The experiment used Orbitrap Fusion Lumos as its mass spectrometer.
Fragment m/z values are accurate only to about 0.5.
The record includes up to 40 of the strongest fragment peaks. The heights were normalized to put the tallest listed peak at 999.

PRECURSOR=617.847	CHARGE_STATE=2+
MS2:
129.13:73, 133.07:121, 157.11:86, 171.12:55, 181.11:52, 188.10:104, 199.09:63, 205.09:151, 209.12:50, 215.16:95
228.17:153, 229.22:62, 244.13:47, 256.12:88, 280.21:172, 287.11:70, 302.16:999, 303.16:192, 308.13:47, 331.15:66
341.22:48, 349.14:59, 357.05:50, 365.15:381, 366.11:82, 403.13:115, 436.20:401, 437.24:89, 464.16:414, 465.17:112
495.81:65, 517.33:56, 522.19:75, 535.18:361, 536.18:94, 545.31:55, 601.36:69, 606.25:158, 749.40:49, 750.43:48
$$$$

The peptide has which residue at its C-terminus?
Tryptophan (W).

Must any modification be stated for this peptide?
Yes, the peptide bears cyclisation to pyroglutamate on the N-terminus.

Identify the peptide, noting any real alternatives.
(pyro)-QPVGVAAIITPW (confidence 0.99)

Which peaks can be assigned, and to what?
302.16 [y2], 464.16 [b5], 436.20 [a5], 365.15 [b4], 535.18 [b6], 280.21 [a3], 606.25 [b7], 205.09 [y1], 403.13 [y3], 465.17 [b5 iso1], 536.18 [b6 iso1], 366.11 [b4 iso1], 517.33 [b6-H2O], 181.11 [a2], 209.12 [b2], 308.13 [b3]

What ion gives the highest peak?
The m/z 302.16 peak is y2, meaning the last 2 residues (PW), charge 1+.

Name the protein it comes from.
Succinate-semialdehyde dehydrogenase, mitochondrial (Aldh5a1, Q8BWF0), residues 181 to 192.

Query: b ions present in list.
b2, b3, b4, b5, b6 and b7.